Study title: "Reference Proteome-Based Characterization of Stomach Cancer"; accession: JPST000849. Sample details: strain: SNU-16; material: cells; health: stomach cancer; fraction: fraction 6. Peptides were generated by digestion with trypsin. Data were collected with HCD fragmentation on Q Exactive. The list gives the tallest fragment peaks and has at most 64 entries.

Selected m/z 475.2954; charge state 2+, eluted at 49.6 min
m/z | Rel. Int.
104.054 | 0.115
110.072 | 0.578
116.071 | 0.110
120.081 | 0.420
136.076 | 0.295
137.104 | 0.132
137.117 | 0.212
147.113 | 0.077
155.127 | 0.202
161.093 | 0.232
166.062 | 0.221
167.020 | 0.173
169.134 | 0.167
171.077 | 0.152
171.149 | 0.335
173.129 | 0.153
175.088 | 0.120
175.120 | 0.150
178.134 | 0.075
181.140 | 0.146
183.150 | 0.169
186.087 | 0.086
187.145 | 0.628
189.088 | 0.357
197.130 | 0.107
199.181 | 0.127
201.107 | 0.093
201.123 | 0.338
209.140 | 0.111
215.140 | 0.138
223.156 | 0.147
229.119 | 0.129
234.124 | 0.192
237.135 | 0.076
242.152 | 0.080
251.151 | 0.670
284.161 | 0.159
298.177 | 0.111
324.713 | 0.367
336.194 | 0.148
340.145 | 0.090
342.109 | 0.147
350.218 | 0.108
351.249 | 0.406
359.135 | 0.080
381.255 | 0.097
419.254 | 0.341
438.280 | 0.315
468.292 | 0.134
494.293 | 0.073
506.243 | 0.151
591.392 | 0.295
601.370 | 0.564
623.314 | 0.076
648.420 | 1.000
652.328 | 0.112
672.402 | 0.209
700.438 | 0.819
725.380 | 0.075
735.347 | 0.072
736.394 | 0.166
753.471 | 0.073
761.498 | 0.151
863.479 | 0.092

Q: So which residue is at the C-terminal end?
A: That is lysine (K).

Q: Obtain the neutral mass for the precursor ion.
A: The calculation (m/z − 1.00728) × 2 returns 948.576 Da.

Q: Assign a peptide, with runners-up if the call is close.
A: TSLPLSPVK(+8) (0.99)

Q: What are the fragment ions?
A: 137.117 y1-H2O, 155.127 y1, 161.093 a2, 171.077 b2-H2O, 189.088 b2, 284.161 b3-H2O, 298.177 int SLP, 324.713 y6^2, 351.249 y3, 381.255 y7^2, 438.280 y4, 648.420 y6, 761.498 y7

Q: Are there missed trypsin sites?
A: Missed cleavages: none.

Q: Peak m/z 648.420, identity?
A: m/z 648.420 corresponds to y6, i.e. the last 6 residues (PLSPVK), charge 1+.

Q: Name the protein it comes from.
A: Ankyrin repeat and LEM domain-containing protein 2 (ANKLE2, Q86XL3), residues 263 to 271.